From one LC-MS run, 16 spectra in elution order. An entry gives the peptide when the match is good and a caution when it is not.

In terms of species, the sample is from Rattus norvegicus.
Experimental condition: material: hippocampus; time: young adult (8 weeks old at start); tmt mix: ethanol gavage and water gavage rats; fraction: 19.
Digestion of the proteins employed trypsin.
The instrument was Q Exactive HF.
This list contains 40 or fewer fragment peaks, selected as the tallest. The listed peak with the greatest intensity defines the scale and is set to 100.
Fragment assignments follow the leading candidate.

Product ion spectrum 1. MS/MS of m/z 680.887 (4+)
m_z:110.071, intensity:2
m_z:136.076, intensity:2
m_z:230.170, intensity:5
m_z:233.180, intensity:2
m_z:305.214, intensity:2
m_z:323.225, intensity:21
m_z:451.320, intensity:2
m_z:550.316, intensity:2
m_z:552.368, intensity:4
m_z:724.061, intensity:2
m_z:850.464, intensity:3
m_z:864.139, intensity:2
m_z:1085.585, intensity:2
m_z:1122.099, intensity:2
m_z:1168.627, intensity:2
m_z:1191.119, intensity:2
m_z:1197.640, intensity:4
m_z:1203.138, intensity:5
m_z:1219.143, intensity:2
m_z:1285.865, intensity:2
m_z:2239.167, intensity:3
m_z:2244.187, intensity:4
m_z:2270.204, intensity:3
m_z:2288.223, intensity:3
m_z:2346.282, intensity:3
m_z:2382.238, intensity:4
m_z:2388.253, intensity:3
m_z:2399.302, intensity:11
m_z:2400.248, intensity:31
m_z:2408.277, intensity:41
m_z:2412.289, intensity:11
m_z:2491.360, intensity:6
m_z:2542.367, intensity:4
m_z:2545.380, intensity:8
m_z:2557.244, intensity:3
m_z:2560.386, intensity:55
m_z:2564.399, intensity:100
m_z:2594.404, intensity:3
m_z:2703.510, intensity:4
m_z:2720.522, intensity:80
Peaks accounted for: nothing assigned
Call: no peptide assigned

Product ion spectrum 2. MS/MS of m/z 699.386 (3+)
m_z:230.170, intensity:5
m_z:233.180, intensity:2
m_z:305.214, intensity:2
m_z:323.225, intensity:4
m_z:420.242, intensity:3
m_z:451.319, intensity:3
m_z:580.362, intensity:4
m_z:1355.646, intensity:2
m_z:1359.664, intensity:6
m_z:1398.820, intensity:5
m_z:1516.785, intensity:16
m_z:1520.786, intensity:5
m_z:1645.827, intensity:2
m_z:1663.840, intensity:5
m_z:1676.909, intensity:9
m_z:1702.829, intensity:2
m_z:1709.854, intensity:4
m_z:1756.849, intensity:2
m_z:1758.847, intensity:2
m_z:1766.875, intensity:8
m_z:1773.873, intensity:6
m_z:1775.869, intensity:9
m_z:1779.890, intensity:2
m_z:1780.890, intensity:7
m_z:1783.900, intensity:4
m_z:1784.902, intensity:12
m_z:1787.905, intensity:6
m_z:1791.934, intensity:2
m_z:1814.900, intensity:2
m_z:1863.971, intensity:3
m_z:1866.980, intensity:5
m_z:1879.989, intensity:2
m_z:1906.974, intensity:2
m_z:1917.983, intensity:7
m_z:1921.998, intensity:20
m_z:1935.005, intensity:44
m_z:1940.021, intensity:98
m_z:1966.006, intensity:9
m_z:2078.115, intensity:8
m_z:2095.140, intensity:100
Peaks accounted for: 451.319 y1 +K[TMTpro], 580.362 y2 +E, 1398.820 y6, 1676.909 y8 +YD, 420.242 b1 +[TMTpro]-D, 1516.785 b7, 1645.827 b8 +E, 305.214 whole tag
Call: [TMTpro]-DYDRDK[TMTpro]DEK[TMTpro]
Chance of being right: 0.90
Mods: a TMTpro tag on the N-terminus, a TMTpro tag on K6 and a TMTpro tag on K9
Elemental formula: C72[13C]21H149N17[15N]6O30
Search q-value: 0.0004

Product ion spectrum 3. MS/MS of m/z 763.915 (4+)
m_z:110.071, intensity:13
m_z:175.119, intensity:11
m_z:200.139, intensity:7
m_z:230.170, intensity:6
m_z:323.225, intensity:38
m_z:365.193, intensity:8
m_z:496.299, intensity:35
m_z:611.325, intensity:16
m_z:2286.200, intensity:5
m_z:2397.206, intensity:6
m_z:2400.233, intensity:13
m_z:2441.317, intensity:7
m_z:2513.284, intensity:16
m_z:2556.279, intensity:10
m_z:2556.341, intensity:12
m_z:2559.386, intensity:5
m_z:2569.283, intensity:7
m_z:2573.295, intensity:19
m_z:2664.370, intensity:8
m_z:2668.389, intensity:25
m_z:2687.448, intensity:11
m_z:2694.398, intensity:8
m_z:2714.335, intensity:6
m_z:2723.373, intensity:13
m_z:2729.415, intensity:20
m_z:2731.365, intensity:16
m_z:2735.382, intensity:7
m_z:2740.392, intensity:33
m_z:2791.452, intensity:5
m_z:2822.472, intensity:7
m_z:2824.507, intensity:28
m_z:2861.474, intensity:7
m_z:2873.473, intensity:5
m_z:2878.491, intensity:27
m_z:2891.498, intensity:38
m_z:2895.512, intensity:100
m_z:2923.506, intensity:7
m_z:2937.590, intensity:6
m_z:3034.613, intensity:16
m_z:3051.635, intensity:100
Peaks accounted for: nothing assigned
Call: unidentified

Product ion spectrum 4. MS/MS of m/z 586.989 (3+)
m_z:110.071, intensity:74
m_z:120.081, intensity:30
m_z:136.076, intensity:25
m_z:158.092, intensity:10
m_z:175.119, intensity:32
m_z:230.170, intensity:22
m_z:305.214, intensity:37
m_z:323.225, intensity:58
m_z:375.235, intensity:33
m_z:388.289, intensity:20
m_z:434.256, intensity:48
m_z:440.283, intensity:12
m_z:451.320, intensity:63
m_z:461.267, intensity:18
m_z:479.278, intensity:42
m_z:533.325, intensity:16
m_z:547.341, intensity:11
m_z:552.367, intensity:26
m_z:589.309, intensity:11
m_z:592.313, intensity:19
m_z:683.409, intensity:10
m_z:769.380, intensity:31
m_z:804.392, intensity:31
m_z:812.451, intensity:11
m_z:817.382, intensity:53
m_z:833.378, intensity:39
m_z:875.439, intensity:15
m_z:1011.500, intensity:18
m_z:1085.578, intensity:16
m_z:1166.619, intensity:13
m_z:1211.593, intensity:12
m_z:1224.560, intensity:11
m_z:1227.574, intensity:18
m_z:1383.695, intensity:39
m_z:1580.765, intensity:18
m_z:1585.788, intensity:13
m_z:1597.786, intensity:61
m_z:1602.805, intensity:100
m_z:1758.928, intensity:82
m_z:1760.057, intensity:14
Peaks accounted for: nothing assigned
Call: not identified

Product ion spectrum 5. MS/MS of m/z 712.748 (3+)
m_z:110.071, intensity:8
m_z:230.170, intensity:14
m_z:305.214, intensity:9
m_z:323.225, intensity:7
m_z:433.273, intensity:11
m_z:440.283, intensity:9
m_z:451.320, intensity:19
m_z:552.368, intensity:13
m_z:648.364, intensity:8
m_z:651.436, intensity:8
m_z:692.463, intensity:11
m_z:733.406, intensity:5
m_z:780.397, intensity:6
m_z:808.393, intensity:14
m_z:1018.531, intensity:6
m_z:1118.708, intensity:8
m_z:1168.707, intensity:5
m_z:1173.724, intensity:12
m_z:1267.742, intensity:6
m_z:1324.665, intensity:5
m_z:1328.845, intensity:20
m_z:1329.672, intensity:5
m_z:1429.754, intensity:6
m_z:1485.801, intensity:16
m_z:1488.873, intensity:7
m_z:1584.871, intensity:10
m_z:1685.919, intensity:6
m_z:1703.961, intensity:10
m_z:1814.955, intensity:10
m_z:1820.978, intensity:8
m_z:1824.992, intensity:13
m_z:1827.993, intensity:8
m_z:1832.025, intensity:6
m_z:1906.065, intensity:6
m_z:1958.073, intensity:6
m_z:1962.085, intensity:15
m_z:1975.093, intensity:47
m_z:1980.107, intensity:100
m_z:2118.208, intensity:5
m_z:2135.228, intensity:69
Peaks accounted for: nothing assigned
Call: no confident match

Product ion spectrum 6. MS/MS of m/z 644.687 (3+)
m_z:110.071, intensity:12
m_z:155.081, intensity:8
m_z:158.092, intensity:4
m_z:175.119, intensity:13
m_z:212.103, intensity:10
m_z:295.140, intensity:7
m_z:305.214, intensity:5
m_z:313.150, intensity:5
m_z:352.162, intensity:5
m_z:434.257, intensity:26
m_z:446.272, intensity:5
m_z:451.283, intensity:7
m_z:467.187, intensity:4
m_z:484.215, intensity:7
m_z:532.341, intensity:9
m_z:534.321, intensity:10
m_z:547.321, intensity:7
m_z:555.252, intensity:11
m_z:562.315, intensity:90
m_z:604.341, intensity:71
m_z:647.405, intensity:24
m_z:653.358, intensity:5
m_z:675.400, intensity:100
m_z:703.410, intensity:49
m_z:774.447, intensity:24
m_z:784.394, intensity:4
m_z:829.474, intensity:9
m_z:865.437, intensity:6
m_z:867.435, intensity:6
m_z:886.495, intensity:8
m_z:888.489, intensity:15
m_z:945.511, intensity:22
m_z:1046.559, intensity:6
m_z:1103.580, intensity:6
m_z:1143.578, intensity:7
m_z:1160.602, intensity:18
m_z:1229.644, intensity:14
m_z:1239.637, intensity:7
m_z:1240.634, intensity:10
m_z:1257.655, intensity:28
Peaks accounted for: 175.119 y1 +R, 446.272 y4 +ASI, 547.321 y5 +T, 604.341 y6 +G, 703.410 y7 +V, 774.447 y8 +A, 888.489 y9 +N, 945.511 y10 +G, 1046.559 y11 +T, 1103.580 y12 +G, 1160.602 y13 +G, 1257.655 y14 +P, 434.257 b1 +[TMTpro]-E, 562.315 b2 +Q, 675.400 b3 +L, 829.474 b5 +PG, 886.495 b6 +G, 1229.644 b10, 158.092 y1-NH3, 1143.578 y13-NH3, 1239.637 y14-H2O, 1240.634 y14-NH3, 534.321 a2, 647.405 a3, 155.081 int(PG), 212.103 int(PGG), 313.150 int(PGGT), 484.215 int(PGGTGN), 305.214 whole tag
Call: [TMTpro]-EQLPGGTGNAVGTASIR
Chance of being right: 0.99
Mods: a TMTpro tag on the N-terminus
Elemental formula: C75[13C]7H139N23[15N]2O28
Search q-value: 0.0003

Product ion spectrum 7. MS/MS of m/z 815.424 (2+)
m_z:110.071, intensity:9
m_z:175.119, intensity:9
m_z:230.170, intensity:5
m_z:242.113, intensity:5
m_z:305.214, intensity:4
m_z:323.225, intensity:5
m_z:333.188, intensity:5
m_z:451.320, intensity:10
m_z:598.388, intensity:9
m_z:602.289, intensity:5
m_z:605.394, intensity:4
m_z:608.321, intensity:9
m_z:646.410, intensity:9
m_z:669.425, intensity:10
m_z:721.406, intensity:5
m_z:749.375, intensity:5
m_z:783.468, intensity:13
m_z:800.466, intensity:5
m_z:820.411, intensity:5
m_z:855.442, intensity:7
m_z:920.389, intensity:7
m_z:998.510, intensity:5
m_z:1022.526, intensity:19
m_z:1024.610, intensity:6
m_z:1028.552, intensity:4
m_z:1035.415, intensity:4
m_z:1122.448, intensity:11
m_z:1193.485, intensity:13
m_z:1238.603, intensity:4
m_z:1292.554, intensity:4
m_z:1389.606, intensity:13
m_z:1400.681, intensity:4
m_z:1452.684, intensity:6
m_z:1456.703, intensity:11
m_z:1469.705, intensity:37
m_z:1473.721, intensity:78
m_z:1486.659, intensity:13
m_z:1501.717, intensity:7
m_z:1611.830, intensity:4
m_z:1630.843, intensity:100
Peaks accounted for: 175.119 y1 +R, 1022.526 y10, 1238.603 y12 +TD, 608.321 b3 +[TMTpro]-STD, 721.406 b4 +I, 998.510 b7 +YGG, 305.214 whole tag
Call: [TMTpro]-STDIYGGLSGAER
Chance of being right: 0.90
Mods: a TMTpro tag on the N-terminus
Elemental formula: C63[13C]7H113N17[15N]2O25
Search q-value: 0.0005

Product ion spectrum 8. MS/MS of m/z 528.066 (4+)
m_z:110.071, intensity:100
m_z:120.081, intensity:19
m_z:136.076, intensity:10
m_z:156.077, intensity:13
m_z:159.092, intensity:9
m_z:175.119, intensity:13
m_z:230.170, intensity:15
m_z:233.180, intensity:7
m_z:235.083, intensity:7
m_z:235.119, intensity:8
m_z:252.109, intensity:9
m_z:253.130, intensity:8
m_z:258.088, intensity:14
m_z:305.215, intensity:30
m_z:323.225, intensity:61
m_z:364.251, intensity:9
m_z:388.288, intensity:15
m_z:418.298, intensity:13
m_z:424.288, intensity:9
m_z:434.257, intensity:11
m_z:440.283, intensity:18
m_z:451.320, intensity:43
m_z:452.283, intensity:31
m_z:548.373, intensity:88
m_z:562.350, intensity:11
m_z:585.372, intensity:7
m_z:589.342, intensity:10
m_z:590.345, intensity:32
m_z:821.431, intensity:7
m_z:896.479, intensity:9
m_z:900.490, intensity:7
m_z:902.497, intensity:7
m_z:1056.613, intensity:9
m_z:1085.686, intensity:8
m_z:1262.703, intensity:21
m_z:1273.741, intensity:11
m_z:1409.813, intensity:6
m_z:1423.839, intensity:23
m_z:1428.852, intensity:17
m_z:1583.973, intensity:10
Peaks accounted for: nothing assigned
Call: none found

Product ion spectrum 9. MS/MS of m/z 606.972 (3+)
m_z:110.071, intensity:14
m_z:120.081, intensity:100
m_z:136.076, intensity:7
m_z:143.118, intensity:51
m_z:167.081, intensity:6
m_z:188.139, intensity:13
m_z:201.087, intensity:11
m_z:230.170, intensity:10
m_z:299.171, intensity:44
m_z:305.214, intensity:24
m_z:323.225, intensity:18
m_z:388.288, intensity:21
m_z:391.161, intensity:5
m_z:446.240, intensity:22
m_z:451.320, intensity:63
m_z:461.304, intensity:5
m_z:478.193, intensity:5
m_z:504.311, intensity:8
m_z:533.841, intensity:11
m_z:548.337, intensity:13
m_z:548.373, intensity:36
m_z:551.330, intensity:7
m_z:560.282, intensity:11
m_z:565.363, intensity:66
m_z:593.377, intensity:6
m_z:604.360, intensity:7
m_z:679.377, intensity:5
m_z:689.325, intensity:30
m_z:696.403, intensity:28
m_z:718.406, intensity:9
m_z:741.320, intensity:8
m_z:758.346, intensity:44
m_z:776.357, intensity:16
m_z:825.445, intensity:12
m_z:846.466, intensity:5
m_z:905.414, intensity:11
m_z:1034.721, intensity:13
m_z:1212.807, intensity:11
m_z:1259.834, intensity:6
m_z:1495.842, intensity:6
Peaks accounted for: nothing assigned
Call: not identified

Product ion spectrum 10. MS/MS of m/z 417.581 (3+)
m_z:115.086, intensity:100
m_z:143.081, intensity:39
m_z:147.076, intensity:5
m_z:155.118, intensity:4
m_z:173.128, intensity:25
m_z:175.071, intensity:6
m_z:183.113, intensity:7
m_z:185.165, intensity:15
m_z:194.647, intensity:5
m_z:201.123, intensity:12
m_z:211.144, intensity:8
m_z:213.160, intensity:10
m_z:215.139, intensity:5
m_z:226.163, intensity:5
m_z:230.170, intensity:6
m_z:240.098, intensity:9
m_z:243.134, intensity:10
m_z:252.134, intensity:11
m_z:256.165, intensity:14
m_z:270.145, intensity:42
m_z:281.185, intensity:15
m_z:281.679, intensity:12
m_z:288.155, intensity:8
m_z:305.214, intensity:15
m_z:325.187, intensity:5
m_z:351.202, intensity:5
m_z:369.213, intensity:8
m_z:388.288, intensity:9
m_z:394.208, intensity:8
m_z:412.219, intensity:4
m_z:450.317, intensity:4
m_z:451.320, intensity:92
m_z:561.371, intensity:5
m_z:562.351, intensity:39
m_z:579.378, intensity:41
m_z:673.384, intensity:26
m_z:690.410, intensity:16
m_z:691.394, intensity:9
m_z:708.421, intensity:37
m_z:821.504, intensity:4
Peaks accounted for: nothing assigned
Call: unknown

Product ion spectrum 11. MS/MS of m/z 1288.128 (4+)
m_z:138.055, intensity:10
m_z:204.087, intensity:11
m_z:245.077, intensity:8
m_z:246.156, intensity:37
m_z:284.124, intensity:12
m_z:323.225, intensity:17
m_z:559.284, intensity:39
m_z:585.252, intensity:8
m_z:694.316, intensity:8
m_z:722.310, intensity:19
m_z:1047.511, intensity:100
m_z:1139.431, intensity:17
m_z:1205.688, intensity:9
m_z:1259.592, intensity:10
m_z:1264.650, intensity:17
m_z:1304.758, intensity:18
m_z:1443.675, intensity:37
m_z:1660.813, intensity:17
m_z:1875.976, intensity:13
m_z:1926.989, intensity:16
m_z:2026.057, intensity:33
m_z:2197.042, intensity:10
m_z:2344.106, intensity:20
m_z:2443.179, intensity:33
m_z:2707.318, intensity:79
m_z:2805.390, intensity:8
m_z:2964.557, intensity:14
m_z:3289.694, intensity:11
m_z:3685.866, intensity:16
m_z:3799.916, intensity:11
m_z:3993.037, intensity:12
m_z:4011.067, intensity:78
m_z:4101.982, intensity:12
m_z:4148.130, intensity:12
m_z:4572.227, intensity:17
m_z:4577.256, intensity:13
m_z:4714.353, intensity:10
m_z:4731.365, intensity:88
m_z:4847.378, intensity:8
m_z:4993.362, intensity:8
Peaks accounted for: nothing assigned
Call: none found

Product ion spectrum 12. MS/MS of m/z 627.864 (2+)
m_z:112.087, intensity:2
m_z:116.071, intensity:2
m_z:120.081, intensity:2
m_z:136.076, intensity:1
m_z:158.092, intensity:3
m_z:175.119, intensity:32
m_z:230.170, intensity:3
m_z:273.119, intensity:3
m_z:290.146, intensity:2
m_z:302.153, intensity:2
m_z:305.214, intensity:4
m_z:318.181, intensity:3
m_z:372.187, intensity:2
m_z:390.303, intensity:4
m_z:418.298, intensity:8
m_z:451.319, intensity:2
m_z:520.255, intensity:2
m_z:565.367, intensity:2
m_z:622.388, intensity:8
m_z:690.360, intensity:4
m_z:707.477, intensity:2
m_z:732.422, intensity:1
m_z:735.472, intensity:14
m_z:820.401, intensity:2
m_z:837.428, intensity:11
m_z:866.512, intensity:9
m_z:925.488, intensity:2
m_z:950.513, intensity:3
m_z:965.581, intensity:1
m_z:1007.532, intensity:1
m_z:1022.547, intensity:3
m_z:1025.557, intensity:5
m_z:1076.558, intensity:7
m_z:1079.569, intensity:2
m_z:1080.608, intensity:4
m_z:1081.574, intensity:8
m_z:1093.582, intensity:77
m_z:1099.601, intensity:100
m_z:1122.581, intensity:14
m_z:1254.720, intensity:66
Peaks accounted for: 175.119 y1 +R, 290.146 y2 +D, 520.255 y4 +MV, 690.360 y6 +GL, 837.428 y7 +F, 418.298 b1 +[TMTpro]-I, 565.367 b2 +F, 622.388 b3 +G, 735.472 b4 +L, 866.512 b5 +M, 965.581 b6 +V, 1080.608 b7 +D, 158.092 y1-NH3, 273.119 y2-NH3, 372.187 y3-NH3, 820.401 y7-NH3, 390.303 a1, 707.477 a4, 1254.720 parent, 302.153 int(GLM), 318.181 int(FGL), 112.087 R-NH3 immonium, 120.081 F immonium, 305.214 whole tag
Call: [TMTpro]-IFGLMVDR
Chance of being right: 0.99
Mods: a TMTpro tag on the N-terminus
Elemental formula: C51[13C]7H96N12[15N]2O14S
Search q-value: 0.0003

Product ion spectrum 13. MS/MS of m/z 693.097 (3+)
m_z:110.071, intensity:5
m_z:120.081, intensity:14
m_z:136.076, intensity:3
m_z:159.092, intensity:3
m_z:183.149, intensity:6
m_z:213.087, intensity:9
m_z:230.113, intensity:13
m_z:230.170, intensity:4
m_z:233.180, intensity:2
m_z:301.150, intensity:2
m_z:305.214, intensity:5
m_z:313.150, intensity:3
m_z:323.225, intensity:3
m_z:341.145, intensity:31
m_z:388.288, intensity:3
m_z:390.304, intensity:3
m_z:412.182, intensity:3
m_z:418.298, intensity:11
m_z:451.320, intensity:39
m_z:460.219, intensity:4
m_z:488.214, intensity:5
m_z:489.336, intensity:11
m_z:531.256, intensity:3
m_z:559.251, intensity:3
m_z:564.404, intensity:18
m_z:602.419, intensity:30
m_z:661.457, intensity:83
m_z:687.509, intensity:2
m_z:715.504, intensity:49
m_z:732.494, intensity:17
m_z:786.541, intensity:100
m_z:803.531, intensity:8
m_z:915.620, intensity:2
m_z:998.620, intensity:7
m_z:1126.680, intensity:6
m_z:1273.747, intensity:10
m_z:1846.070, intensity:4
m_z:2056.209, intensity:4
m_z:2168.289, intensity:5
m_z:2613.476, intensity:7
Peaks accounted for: nothing assigned
Call: no reliable match

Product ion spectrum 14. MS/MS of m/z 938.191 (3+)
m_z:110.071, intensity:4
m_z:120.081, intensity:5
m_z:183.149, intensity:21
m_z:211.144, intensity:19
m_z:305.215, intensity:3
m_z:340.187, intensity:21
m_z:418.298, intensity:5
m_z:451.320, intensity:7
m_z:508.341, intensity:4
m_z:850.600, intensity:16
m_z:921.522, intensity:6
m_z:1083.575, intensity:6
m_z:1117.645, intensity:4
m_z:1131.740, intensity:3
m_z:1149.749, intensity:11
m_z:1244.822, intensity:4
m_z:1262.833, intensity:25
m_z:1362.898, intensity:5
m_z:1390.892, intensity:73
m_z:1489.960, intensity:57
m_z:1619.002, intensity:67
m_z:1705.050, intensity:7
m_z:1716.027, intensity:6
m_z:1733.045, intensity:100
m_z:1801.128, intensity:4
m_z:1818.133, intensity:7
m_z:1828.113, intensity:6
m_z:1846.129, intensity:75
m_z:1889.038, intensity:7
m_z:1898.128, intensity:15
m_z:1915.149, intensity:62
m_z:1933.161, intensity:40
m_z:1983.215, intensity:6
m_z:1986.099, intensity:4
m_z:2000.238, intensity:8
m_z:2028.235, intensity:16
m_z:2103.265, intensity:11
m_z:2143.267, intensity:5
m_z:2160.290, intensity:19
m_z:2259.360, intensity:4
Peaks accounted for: 451.320 y1 +K[TMTpro], 921.522 b5, 1117.645 b7 +PV, 305.215 whole tag
Call: [TMTpro]-VLIC[Carbamidomethyl]MPVGGPELSLASYAAQK[TMTpro]
Chance of being right: 0.60

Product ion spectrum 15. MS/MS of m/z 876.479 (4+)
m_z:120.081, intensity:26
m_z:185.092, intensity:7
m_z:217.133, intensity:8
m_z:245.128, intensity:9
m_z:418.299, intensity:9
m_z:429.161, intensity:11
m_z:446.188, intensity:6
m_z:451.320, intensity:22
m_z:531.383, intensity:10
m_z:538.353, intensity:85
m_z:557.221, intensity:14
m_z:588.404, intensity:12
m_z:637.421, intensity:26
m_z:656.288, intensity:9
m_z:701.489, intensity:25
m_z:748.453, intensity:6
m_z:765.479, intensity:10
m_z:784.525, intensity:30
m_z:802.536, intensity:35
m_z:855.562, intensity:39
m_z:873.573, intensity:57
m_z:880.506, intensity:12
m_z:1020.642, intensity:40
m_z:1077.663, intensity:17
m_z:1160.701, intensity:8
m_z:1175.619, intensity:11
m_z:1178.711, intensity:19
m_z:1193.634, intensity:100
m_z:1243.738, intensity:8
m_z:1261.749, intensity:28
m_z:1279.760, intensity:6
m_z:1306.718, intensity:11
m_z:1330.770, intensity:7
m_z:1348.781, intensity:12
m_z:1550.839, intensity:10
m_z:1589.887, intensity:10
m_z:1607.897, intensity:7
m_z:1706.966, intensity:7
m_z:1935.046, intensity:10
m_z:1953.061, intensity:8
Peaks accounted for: 451.320 y1 +K[TMTpro], 538.353 y2 +S, 637.421 y3 +V, 765.479 y4 +Q, 880.506 y5 +D, 1193.634 y8 +PSE, 1306.718 y9 +L, 1550.839 y11 +PF, 418.299 b1 +[TMTpro]-L, 531.383 b2 +L, 588.404 b3 +G, 701.489 b4 +L, 802.536 b5 +T, 873.573 b6 +A, 1020.642 b7 +F, 1077.663 b8 +G, 1178.711 b9 +T, 1279.760 b10 +T, 1953.061 b17, 748.453 y4-NH3, 1175.619 y8-H2O, 784.525 b5-H2O, 855.562 b6-H2O, 1160.701 b9-H2O, 1261.749 b10-H2O, 1348.781 b11-H2O, 1607.897 b14-H2O, 1706.966 b15-H2O, 1935.046 b17-H2O, 185.092 int(PS), 217.133 int(PF-CO), 245.128 int(PF), 429.161 int(PSED), 557.221 int(PSEDQ), 656.288 int(PSEDQV), 120.081 F immonium
Call: [TMTpro]-LLGLTAFGTTSSATVNNPFLPSEDQVSK[TMTpro]
Chance of being right: 0.99
Mods: a TMTpro tag on the N-terminus and a TMTpro tag on K28
Elemental formula: C144[13C]14H254N34[15N]4O50
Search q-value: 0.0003

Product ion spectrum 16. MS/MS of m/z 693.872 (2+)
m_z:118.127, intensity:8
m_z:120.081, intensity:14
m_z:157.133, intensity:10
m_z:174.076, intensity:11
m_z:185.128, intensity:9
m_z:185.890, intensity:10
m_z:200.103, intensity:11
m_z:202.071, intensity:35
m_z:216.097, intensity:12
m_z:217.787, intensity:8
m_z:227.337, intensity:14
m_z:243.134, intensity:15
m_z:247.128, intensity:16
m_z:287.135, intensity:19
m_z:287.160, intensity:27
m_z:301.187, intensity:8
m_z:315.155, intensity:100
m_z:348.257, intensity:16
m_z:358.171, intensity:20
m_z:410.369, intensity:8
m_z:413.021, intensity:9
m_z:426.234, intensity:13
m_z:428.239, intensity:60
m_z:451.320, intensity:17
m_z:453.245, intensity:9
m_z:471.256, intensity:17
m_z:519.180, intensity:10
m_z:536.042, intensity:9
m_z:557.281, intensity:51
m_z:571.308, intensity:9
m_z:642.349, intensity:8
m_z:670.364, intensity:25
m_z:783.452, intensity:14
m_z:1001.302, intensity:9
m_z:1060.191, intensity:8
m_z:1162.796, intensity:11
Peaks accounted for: nothing assigned
Call: unknown